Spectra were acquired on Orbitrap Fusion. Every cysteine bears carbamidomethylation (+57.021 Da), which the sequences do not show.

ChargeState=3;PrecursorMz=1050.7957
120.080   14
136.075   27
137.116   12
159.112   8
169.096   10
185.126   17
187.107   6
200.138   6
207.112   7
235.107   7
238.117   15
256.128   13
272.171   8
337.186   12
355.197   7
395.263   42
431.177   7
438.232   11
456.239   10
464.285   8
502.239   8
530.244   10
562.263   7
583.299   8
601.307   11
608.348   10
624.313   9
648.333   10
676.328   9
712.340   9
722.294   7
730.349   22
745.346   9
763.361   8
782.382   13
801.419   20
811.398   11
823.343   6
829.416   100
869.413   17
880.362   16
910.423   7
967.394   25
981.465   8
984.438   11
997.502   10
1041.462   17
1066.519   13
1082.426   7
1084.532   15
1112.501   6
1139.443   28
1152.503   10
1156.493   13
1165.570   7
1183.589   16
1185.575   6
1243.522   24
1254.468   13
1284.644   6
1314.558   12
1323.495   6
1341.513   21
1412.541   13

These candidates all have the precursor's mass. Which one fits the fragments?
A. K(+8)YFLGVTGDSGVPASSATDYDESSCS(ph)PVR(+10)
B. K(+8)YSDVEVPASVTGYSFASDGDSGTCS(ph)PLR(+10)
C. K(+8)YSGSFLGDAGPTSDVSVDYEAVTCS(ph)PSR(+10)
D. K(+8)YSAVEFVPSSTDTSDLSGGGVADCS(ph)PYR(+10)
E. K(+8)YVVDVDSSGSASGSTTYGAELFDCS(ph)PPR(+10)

Option B. How many b and y ions match? 1 for A, 19 for B, 2 for C, 1 for D and 2 for E.

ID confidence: 99%
Ion assignments: b7 829.416, y3 395.263, y10 1139.443, Y immonium 136.075, y8 967.394, y12-H3PO4 1243.522, b6 730.349, y12 1341.513, a7 801.419, y10-H3PO4 1041.462, y8-H3PO4 869.413, y1 185.126, y7 880.362, b10 1084.532, PAS-H2O internal 238.117, F immonium 120.080, b10-H2O 1066.519, PAS internal 256.128, y13 1412.541, y11 1254.468, y7-H3PO4 782.382, y11-H3PO4 1156.493, y13-H3PO4 1314.558, b5 601.307, b7-H2O 811.398, y9-H3PO4 984.438, PA internal 169.096, b9 997.502, PASVT internal 456.239, b6-H2O 712.340, y5-H3PO4 624.313, SV-CO internal 159.112, y4-H3PO4 464.285, b5-H2O 583.299, b4 502.239, SF-CO internal 207.112, y4 562.263, SDVE internal 431.177, SF internal 235.107, y9 1082.426, VPAS internal 355.197, y5 722.294, y6 823.343, y22-H3PO4^2 1112.501, b12 1284.644, SV internal 187.107, y12-H2O 1323.495